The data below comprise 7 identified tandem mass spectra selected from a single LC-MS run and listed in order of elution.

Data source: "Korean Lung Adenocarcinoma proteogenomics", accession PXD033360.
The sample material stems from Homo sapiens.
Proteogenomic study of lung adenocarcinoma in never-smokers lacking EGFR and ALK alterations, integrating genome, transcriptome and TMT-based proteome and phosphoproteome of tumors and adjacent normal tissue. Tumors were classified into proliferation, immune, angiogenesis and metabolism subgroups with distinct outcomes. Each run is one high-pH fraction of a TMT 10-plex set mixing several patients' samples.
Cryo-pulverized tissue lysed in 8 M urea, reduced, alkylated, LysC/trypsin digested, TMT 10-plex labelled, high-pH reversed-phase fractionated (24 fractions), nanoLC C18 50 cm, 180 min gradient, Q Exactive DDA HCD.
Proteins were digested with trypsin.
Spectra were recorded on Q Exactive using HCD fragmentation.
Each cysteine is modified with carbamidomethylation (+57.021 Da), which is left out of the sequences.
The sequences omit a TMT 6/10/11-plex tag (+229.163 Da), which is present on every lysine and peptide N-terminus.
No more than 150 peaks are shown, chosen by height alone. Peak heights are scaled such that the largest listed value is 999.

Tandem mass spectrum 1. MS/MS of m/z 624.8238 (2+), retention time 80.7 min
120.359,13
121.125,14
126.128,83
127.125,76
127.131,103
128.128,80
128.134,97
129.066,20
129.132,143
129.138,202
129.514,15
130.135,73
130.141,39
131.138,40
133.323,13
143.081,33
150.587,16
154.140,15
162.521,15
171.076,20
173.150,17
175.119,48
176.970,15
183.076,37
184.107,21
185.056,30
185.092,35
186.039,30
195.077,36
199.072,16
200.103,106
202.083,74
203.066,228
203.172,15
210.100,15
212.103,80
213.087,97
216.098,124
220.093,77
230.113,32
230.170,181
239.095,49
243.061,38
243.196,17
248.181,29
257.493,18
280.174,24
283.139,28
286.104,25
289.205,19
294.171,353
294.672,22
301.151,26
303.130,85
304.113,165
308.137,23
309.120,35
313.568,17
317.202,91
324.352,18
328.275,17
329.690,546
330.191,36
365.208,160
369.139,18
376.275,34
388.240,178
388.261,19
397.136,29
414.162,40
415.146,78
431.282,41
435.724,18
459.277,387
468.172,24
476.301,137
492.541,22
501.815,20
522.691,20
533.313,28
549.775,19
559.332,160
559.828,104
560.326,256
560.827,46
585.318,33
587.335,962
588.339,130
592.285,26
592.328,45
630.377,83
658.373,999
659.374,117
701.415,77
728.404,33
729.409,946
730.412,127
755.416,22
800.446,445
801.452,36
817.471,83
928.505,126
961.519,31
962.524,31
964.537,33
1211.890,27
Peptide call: SAAQAAAQTNS, probability 99%
Molecular formula: C47[13C]4H86N15[15N]O20
Calculated monoisotopic mass: 1247.6309 Da
Precursor error: +1.7 ppm
Organism: Homo sapiens
Measured neutral mass: 1247.633 Da
Assignments: 126.128 = tag reporter, 127.125 = tag reporter, 127.131 = tag reporter, 128.128 = tag reporter, 128.134 = tag reporter, 129.132 = tag reporter, 129.138 = tag reporter, 130.135 = tag reporter, 130.141 = tag reporter, 131.138 = tag reporter, 143.081 = internal AA, 200.103 = internal AQ, 202.083 = y2-H2O, 203.066 = y2-NH3, 212.103 = internal QT-H2O, 216.098 = internal TN, 220.093 = y2, 230.113 = internal QT, 230.170 = intact tag, 283.139 = internal AQT-H2O, 289.205 = a1, 301.151 = internal AQT, 303.130 = y3-H2O, 304.113 = y3-NH3, 317.202 = b1, 388.240 = b2, 431.282 = a3, 459.277 = b3, 587.335 = b4, 588.339 = b4 isotope, 630.377 = a5, 658.373 = b5, 659.374 = b5 isotope, 701.415 = a6, 729.409 = b6, 730.412 = b6 isotope, 800.446 = b7, 801.452 = b7 isotope, 928.505 = b8

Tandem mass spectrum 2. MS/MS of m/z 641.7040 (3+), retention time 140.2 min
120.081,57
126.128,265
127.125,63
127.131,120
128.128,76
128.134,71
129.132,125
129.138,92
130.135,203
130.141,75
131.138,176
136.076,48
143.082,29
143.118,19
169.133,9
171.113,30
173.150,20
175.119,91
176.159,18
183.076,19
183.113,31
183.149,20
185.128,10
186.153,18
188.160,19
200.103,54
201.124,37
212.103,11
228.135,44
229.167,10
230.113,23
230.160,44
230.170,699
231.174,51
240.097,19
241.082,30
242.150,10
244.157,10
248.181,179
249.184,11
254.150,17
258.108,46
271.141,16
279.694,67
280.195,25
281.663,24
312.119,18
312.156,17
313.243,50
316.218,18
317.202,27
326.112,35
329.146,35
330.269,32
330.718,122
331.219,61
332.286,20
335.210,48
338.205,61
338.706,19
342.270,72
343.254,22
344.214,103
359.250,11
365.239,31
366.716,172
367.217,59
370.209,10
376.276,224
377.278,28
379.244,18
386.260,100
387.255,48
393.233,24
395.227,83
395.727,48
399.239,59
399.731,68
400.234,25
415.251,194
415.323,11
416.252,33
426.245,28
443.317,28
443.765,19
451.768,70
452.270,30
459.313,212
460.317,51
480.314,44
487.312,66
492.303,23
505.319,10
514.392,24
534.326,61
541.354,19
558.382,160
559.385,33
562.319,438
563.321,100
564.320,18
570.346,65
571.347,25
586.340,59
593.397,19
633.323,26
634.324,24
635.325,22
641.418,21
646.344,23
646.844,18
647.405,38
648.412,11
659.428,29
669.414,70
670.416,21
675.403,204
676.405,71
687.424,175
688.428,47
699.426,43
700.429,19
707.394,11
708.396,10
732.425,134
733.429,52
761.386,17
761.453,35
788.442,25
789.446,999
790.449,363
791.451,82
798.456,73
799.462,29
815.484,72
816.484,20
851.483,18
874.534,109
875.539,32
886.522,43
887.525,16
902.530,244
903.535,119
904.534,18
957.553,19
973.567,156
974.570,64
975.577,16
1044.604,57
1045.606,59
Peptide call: NAFIGGLAAQEVM(ox)K, probability 90%
Molecular formula: C80[13C]8H145N19[15N]2O24S
Calculated monoisotopic mass: 1922.0701 Da
Precursor error: +10.4 ppm
Organism: Homo sapiens
Measured neutral mass: 1922.090 Da
Assignments: 120.081 = immonium F, 126.128 = tag reporter, 127.125 = tag reporter, 127.131 = tag reporter, 128.128 = tag reporter, 128.134 = tag reporter, 129.132 = tag reporter, 129.138 = tag reporter, 130.135 = tag reporter, 130.141 = tag reporter, 131.138 = tag reporter, 228.135 = internal IGG, 230.170 = intact tag, 231.174 = intact tag isotope, 242.150 = internal GLA, 271.141 = internal AAQ, 316.218 = a1, 329.146 = internal AQE, 344.214 = b1, 359.250 = y1-NH3, 376.276 = y1, 377.278 = y1 isotope, 387.255 = a2, 415.251 = b2, 416.252 = b2 isotope, 459.313 = y2-CH4SO, 460.317 = y2-CH4SO isotope, 534.326 = a3, 558.382 = y3-CH4SO, 559.385 = y3-CH4SO isotope, 562.319 = b3, 563.321 = b3 isotope, 564.320 = b3 2nd isotope, 647.405 = a4, 648.412 = a4 isotope, 675.403 = b4, 676.405 = b4 isotope, 687.424 = y4-CH4SO, 688.428 = y4-CH4SO isotope, 732.425 = b5, 733.429 = b5 isotope, 761.453 = a6, 789.446 = b6, 790.449 = b6 isotope, 791.451 = b6 2nd isotope, 815.484 = y5-CH4SO, 816.484 = y5-CH4SO isotope, 874.534 = a7, 875.539 = a7 isotope, 886.522 = y6-CH4SO, 887.525 = y6-CH4SO isotope, 902.530 = b7, 903.535 = b7 isotope, 904.534 = b7 2nd isotope, 957.553 = y7-CH4SO, 973.567 = b8, 974.570 = b8 isotope, 975.577 = b8 2nd isotope, 1044.604 = b9, 1045.606 = b9 isotope

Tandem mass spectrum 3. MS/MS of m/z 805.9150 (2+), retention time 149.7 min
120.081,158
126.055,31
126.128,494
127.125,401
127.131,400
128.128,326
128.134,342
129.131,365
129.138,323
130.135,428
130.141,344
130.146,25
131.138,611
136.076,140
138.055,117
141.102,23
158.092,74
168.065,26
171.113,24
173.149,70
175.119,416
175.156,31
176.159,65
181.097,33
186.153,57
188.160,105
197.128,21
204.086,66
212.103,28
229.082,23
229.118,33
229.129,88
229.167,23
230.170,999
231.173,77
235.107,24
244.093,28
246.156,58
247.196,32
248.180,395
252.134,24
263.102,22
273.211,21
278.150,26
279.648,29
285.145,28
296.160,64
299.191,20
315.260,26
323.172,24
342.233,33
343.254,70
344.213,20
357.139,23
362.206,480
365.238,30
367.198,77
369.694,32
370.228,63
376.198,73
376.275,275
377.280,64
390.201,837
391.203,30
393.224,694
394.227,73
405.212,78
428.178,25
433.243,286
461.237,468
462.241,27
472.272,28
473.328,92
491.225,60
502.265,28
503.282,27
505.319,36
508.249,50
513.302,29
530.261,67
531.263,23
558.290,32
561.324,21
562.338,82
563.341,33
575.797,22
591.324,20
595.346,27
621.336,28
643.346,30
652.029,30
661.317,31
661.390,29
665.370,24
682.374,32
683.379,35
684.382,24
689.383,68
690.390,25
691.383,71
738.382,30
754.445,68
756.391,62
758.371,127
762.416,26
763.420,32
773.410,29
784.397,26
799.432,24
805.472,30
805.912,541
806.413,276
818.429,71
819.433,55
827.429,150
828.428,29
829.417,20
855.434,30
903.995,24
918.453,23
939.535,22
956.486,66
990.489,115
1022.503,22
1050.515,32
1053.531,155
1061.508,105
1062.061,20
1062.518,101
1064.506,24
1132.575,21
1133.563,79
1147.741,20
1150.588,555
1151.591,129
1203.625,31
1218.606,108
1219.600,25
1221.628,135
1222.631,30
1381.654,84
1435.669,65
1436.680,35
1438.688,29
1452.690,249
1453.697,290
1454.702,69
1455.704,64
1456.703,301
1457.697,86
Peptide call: CAPPTAYIDFAR, probability 99%
Molecular formula: C70[13C]4H112N17[15N]O20S
Calculated monoisotopic mass: 1609.8126 Da
Precursor error: +1.8 ppm
Organism: Homo sapiens
Measured neutral mass: 1609.815 Da
Assignments: 120.081 = immonium F, 126.128 = tag reporter, 127.125 = tag reporter, 127.131 = tag reporter, 128.128 = tag reporter, 128.134 = tag reporter, 129.131 = tag reporter, 129.138 = tag reporter, 130.135 = tag reporter, 130.141 = tag reporter, 130.146 = tag reporter, 131.138 = tag reporter, 136.076 = immonium Y, 158.092 = y1-NH3, 175.119 = y1, 229.118 = internal ID, 229.129 = y2-NH3, 230.170 = intact tag, 231.173 = intact tag isotope, 235.107 = internal AY, 246.156 = y2, 263.102 = internal DF, 278.150 = internal PPT-H2O, 296.160 = internal PPT, 362.206 = a1, 367.198 = internal APPT, 376.198 = y3-NH3, 390.201 = b1, 391.203 = b1 isotope, 393.224 = y3, 394.227 = y3 isotope, 433.243 = a2, 461.237 = b2, 462.241 = b2 isotope, 491.225 = y4-NH3, 508.249 = y4, 530.261 = internal PPTAY, 531.263 = internal PPTAY isotope, 558.290 = b3, 575.797 = y10++, 621.336 = y5, 643.346 = internal PPTAYI, 661.317 = internal PTAYID, 738.382 = b5-H2O, 756.391 = b5, 784.397 = y6, 799.432 = a6, 805.912 = parent++, 806.413 = parent++ isotope, 827.429 = b6, 828.428 = b6 isotope, 855.434 = y7, 956.486 = y8, 990.489 = b7, 1053.531 = y9, 1132.575 = y10-H2O, 1133.563 = y10-NH3, 1150.588 = y10, 1151.591 = y10 isotope, 1203.625 = y11-H2O, 1218.606 = b9, 1219.600 = b9 isotope, 1221.628 = y11, 1222.631 = y11 isotope

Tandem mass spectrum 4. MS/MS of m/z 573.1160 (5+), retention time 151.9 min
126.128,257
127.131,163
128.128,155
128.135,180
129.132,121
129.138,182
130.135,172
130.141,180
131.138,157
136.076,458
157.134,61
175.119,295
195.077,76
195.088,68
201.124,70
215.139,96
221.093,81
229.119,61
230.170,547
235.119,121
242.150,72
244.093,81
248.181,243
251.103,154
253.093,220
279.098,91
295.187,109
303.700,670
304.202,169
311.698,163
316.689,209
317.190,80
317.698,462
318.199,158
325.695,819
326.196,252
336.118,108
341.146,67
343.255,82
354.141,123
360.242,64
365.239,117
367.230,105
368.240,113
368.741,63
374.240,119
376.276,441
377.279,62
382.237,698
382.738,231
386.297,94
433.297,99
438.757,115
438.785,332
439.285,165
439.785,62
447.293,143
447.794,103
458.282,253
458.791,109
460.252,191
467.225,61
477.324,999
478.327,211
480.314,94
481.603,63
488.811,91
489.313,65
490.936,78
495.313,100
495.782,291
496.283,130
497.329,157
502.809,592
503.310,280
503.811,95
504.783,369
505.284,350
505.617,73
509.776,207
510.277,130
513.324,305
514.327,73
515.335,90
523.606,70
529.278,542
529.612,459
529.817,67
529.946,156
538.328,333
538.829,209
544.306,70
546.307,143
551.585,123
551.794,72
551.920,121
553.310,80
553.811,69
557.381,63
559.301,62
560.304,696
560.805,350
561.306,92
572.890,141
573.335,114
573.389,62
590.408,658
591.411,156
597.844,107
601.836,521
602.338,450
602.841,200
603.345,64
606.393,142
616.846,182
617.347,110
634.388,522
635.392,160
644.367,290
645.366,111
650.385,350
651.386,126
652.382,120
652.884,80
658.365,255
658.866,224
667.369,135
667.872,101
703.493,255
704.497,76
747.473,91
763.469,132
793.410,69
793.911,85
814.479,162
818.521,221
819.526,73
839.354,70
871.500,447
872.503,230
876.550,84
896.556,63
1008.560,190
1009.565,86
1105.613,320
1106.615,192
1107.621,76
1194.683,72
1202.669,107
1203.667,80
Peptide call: M(ox)LSHLLQALDYGAPPHGGIALGLDR with an M+1 precursor, probability 90%
Molecular formula: C125[13C]4H207N34[15N]O36S
Calculated monoisotopic mass: 2859.5268 Da
Organism: Homo sapiens
Measured neutral mass: 2860.544 Da (M+1 peak)
Assignments: 126.128 = tag reporter, 127.131 = tag reporter, 128.128 = tag reporter, 128.135 = tag reporter, 129.132 = tag reporter, 129.138 = tag reporter, 130.135 = tag reporter, 130.141 = tag reporter, 131.138 = tag reporter, 136.076 = immonium Y, 175.119 = y1, 230.170 = intact tag, 460.252 = y4, 495.782 = y10-H2O++, 496.283 = y10-H2O++ isotope, 504.783 = y10++, 505.284 = y10++ isotope, 513.324 = b3-CH4SO, 514.327 = b3-CH4SO isotope, 544.306 = y11-H2O++, 553.310 = y11++, 553.811 = y11++ isotope, 601.836 = y12++, 602.338 = y12++ isotope, 602.841 = y12++ 2nd isotope, 603.345 = y12++ 3rd isotope, 650.385 = b4-CH4SO, 651.386 = b4-CH4SO isotope, 763.469 = b5-CH4SO, 814.479 = y8, 871.500 = y9, 872.503 = y9 isotope, 876.550 = b6-CH4SO, 1008.560 = y10, 1009.565 = y10 isotope, 1105.613 = y11, 1106.615 = y11 isotope, 1107.621 = y11 2nd isotope, 1202.669 = y12, 1203.667 = y12 isotope

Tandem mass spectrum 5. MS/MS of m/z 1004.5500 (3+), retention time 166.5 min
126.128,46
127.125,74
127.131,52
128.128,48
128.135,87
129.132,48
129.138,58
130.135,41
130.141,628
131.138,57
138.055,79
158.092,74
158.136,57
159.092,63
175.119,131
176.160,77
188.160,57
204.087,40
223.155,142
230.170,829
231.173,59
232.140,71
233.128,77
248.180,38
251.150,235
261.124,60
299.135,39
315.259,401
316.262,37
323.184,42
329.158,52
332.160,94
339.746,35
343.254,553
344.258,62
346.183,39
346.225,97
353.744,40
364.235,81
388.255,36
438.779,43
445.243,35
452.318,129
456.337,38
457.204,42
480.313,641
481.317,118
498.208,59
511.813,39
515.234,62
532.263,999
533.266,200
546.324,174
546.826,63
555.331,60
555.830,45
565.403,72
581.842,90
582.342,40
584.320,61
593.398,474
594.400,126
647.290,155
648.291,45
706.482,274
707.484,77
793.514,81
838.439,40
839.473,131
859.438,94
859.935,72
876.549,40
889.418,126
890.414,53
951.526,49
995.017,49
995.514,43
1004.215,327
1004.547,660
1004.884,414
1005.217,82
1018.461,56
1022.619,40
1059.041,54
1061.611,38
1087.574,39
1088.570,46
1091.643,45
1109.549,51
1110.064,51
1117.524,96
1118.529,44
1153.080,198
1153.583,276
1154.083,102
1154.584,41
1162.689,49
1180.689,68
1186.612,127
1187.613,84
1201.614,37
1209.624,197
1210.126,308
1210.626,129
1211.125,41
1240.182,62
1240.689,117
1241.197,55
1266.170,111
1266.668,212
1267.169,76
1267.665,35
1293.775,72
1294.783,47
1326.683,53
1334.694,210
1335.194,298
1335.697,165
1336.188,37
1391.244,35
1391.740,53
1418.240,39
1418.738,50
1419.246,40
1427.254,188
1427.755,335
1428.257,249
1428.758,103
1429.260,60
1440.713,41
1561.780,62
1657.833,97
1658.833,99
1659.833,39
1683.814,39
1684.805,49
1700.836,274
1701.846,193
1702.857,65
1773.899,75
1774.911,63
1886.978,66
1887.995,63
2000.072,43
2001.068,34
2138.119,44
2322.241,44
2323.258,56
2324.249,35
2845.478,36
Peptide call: IHLISTQSAIPYALRVELEDWNGR with an M+1 precursor, probability 99%
Molecular formula: C133[13C]4H217N36[15N]O39
Calculated monoisotopic mass: 3009.6239 Da
Organism: Homo sapiens
Measured neutral mass: 3010.628 Da (M+1 peak)
Assignments: 126.128 = tag reporter, 127.125 = tag reporter, 127.131 = tag reporter, 128.128 = tag reporter, 128.135 = tag reporter, 129.132 = tag reporter, 129.138 = tag reporter, 130.135 = tag reporter, 130.141 = tag reporter, 131.138 = tag reporter, 158.092 = y1-NH3, 159.092 = immonium W, 175.119 = y1, 223.155 = internal HL-CO, 230.170 = intact tag, 231.173 = intact tag isotope, 232.140 = y2, 233.128 = internal PY-CO, 251.150 = internal HL, 261.124 = internal PY, 315.259 = a1, 316.262 = a1 isotope, 329.158 = y3-NH3, 332.160 = internal PYA, 343.254 = b1, 344.258 = b1 isotope, 346.183 = y3, 353.744 = b4++, 364.235 = internal HLI, 388.255 = b5-H2O++, 438.779 = b6-H2O++, 445.243 = internal AIPY, 452.318 = a2, 480.313 = b2, 481.317 = b2 isotope, 511.813 = b7++, 515.234 = y4-NH3, 532.263 = y4, 533.266 = y4 isotope, 546.324 = b8-H2O++, 546.826 = b8-H2O++ isotope, 555.331 = b8++, 555.830 = b8++ isotope, 565.403 = a3, 581.842 = b9-H2O++, 582.342 = b9-H2O++ isotope, 593.398 = b3, 594.400 = b3 isotope, 647.290 = y5, 648.291 = y5 isotope, 706.482 = b4, 707.484 = b4 isotope, 793.514 = b5, 859.438 = y14++, 859.935 = y14++ isotope, 876.549 = b6-H2O, 889.418 = y7, 890.414 = y7 isotope, 995.017 = y17++, 995.514 = y17++ isotope, 1004.215 = parent+++, 1004.547 = parent+++ isotope, 1004.884 = parent+++ 2nd isotope, 1005.217 = parent+++ 3rd isotope, 1018.461 = y8, 1022.619 = b7, 1059.041 = y18++, 1061.611 = b17++, 1091.643 = b8-H2O, 1117.524 = y9, 1118.529 = y9 isotope, 1153.080 = y20++, 1153.583 = y20++ isotope, 1154.083 = y20++ 2nd isotope, 1154.584 = y20++ 3rd isotope, 1162.689 = b9-H2O, 1180.689 = b9, 1209.624 = y21++, 1210.126 = y21++ isotope, 1210.626 = y21++ 2nd isotope, 1211.125 = y21++ 3rd isotope, 1240.182 = b20++, 1240.689 = b20++ isotope, 1241.197 = b20++ 2nd isotope, 1266.170 = y22++, 1266.668 = y22++ isotope, 1267.169 = y22++ 2nd isotope, 1267.665 = y22++ 3rd isotope, 1293.775 = b10, 1294.783 = b10 isotope, 1334.694 = y23++, 1335.194 = y23++ isotope, 1335.697 = y23++ 2nd isotope, 1336.188 = y23++ 3rd isotope, 1440.713 = y12-NH3, 1700.836 = y14-NH3, 1701.846 = y14-NH3 isotope, 1702.857 = y14-NH3 2nd isotope

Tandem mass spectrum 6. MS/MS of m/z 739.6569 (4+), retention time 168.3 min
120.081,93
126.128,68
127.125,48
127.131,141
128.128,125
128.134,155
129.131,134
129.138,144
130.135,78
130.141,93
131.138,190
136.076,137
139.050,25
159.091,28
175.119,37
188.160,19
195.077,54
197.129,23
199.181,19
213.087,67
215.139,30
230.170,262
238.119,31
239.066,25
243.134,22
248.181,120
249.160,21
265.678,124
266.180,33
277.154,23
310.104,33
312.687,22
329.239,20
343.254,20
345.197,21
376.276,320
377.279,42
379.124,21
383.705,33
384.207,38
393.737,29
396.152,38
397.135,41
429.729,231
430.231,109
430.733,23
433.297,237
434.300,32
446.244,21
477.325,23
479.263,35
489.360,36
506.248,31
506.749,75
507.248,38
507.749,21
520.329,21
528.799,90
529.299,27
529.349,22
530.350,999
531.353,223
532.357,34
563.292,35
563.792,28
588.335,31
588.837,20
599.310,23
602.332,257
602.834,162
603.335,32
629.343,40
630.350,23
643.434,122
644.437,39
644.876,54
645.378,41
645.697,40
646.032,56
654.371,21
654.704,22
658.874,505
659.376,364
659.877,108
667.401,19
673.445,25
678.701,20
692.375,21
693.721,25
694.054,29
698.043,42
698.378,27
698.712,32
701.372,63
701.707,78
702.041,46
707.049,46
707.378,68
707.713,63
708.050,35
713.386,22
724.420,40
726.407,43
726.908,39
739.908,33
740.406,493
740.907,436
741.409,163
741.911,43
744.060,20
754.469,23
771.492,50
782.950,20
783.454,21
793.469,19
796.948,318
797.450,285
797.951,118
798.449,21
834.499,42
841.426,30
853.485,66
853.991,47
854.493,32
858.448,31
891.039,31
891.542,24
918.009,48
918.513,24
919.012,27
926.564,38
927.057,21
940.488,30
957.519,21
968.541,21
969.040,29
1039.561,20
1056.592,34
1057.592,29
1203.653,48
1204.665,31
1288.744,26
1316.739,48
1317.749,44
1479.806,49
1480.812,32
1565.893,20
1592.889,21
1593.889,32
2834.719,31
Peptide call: VEREDVVFLYLIEM(ox)DSQLPGK with an M+1 precursor, probability 99%
Molecular formula: C128[13C]8H218N28[15N]2O40S
Calculated monoisotopic mass: 2953.5876 Da
Organism: Homo sapiens
Measured neutral mass: 2954.598 Da (M+1 peak)
Assignments: 120.081 = immonium F, 126.128 = tag reporter, 127.125 = tag reporter, 127.131 = tag reporter, 128.128 = tag reporter, 128.134 = tag reporter, 129.131 = tag reporter, 129.138 = tag reporter, 130.135 = tag reporter, 130.141 = tag reporter, 131.138 = tag reporter, 136.076 = immonium Y, 215.139 = internal IE-CO, 230.170 = intact tag, 243.134 = internal IE, 249.160 = internal LY-CO, 265.678 = y3++, 266.180 = y3++ isotope, 277.154 = internal LY, 329.239 = b1, 376.276 = y1, 377.279 = y1 isotope, 429.729 = b5++, 430.231 = b5++ isotope, 430.733 = b5++ 2nd isotope, 433.297 = y2, 434.300 = y2 isotope, 479.263 = b6++, 528.799 = b7++, 529.299 = b7++ isotope, 530.350 = y3, 531.353 = y3 isotope, 532.357 = y3 2nd isotope, 602.332 = b8++, 602.834 = b8++ isotope, 603.335 = b8++ 2nd isotope, 643.434 = y4, 644.437 = y4 isotope, 658.874 = b9++, 659.376 = b9++ isotope, 659.877 = b9++ 2nd isotope, 754.469 = y5-NH3, 771.492 = y5, 796.948 = b11++, 797.450 = b11++ isotope, 797.951 = b11++ 2nd isotope, 798.449 = b11++ 3rd isotope, 841.426 = b5-NH3, 853.485 = b12++, 853.991 = b12++ isotope, 854.493 = b12++ 2nd isotope, 858.448 = b5, 918.009 = b13++, 918.513 = b13++ isotope, 919.012 = b13++ 2nd isotope, 940.488 = b6-NH3, 957.519 = b6, 1039.561 = b7-NH3, 1056.592 = b7, 1057.592 = b7 isotope, 1203.653 = b8, 1204.665 = b8 isotope, 1288.744 = a9, 1316.739 = b9, 1317.749 = b9 isotope, 1479.806 = b10, 1480.812 = b10 isotope, 1592.889 = b11, 1593.889 = b11 isotope

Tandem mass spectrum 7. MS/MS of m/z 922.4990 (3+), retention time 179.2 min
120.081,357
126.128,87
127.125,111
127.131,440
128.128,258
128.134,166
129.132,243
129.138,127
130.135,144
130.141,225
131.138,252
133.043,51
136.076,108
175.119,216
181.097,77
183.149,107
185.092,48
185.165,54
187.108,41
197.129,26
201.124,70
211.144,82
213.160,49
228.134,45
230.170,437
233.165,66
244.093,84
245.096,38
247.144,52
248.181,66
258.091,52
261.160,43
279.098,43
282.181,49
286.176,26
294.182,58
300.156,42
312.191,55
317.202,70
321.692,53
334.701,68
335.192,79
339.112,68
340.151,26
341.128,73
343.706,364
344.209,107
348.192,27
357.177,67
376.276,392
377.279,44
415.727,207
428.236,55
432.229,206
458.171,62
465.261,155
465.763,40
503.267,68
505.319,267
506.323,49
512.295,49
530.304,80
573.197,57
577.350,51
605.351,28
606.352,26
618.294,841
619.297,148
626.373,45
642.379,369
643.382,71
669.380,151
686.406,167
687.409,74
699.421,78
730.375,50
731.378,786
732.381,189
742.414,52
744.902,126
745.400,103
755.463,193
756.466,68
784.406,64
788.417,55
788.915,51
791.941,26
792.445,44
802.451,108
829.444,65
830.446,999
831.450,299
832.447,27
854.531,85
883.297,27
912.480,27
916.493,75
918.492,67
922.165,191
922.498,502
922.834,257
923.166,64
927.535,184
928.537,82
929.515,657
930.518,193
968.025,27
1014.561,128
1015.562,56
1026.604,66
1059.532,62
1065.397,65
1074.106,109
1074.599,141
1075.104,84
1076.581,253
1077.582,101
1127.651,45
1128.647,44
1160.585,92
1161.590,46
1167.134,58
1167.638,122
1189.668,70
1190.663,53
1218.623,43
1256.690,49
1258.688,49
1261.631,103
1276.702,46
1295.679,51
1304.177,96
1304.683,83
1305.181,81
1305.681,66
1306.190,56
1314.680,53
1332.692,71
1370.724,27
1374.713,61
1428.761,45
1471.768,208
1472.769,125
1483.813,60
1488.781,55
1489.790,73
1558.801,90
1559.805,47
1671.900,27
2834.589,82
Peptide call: SDADLVVFLSPLTTFQDQLNRR with an M+1 precursor, probability 99%
Molecular formula: C120[13C]4H199N32[15N]O38
Calculated monoisotopic mass: 2763.4758 Da
Organism: Homo sapiens
Measured neutral mass: 2764.475 Da (M+1 peak)
Assignments: 120.081 = immonium F, 126.128 = tag reporter, 127.125 = tag reporter, 127.131 = tag reporter, 128.128 = tag reporter, 128.134 = tag reporter, 129.132 = tag reporter, 129.138 = tag reporter, 130.135 = tag reporter, 130.141 = tag reporter, 131.138 = tag reporter, 175.119 = y1, 183.149 = internal PL-CO, 185.092 = internal SP, 185.165 = internal LV-CO, 201.124 = internal LS, 211.144 = internal PL, 213.160 = internal LV, 228.134 = internal LN, 230.170 = intact tag, 233.165 = internal FL-CO, 244.093 = internal QD, 247.144 = internal VF, 261.160 = internal FL, 294.182 = internal PLT-H2O, 300.156 = internal ADL, 312.191 = internal PLT, 317.202 = b1, 335.192 = y5-NH3++, 343.706 = y5++, 344.209 = y5++ isotope, 348.192 = internal FLS, 357.177 = internal DQL, 428.236 = y3-NH3, 432.229 = b2, 503.267 = b3, 512.295 = internal QLNR, 618.294 = b4, 619.297 = b4 isotope, 669.380 = y5-NH3, 686.406 = y5, 687.409 = y5 isotope, 731.378 = b5, 732.381 = b5 isotope, 744.902 = y12++, 745.400 = y12++ isotope, 784.406 = y6-NH3, 788.417 = y13++, 788.915 = y13++ isotope, 802.451 = a6, 830.446 = b6, 831.450 = b6 isotope, 832.447 = b6 2nd isotope, 916.493 = parent-NH3+++, 918.492 = y15++, 922.165 = parent+++, 922.498 = parent+++ isotope, 922.834 = parent+++ 2nd isotope, 923.166 = parent+++ 3rd isotope, 929.515 = b7, 930.518 = b7 isotope, 968.025 = y16++, 1059.532 = y8-NH3, 1074.106 = y18++, 1074.599 = y18++ isotope, 1075.104 = y18++ 2nd isotope, 1076.581 = b8, 1077.582 = b8 isotope, 1160.585 = y9-NH3, 1161.590 = y9-NH3 isotope, 1167.134 = y20++, 1167.638 = y20++ isotope, 1189.668 = b9, 1190.663 = b9 isotope, 1258.688 = b10-H2O, 1261.631 = y10-NH3, 1276.702 = b10, 1295.679 = b21++, 1374.713 = y11-NH3, 1471.768 = y12-NH3, 1472.769 = y12-NH3 isotope, 1488.781 = y12, 1489.790 = y12 isotope, 1558.801 = y13-NH3, 1559.805 = y13-NH3 isotope